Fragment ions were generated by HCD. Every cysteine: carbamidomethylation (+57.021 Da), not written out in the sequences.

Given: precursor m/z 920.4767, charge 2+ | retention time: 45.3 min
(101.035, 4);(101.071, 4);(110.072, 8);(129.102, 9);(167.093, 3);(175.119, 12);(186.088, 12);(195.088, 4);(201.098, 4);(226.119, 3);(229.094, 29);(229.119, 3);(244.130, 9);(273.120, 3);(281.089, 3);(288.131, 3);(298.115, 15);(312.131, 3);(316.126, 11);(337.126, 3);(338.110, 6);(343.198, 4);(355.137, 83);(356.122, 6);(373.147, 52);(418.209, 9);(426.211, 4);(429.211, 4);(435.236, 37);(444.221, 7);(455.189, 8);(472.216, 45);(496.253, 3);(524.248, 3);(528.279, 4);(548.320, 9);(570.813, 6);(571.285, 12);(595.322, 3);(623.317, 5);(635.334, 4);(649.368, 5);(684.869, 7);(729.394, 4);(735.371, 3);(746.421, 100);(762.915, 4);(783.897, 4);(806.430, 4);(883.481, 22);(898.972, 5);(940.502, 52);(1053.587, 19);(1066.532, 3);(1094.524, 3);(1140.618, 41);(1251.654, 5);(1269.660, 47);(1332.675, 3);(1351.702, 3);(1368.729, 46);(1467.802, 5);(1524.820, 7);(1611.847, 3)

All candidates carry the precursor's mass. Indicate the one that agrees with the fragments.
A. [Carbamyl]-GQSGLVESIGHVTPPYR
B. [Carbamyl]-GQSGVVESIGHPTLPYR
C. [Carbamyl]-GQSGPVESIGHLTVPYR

Answer: B
Totals of matched b and y ions: 11 for A, 26 for B and 11 for C.

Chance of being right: 0.99
Fragment annotation:
175.12  y1 +R
435.24  y3 +PY
548.32  y4 +L
649.37  y5 +T
746.42  y6 +P
883.48  y7 +H
940.50  y8 +G
1053.59  y9 +I
1140.62  y10 +S
570.81  y10²⁺
1269.66  y11 +E
635.33  y11²⁺
1368.73  y12 +V
684.87  y12²⁺
1467.80  y13 +V
1524.82  y14 +G
762.92  y14²⁺
1611.85  y15 +S
806.43  y15²⁺
101.04  b1 +[Carbamyl]-G
229.09  b2 +Q
316.13  b3 +S
373.15  b4 +G
472.22  b5 +V
571.29  b6 +V
1094.52  b11
418.21  y3-NH3
729.39  y6-NH3
1251.65  y11-H2O
1351.70  y12-NH3
298.12  b3-H2O
355.14  b4-H2O
356.12  b4-NH3
455.19  b5-NH3
201.10  a2
288.13  a3
444.22  a5
1066.53  a11
167.09  internal GH-CO
195.09  internal GH
226.12  internal SGV-H2O
229.12  internal VE
244.13  internal SGV
273.12  internal QSG
343.20  internal SGVV
101.07  imm. Q
110.07  imm. H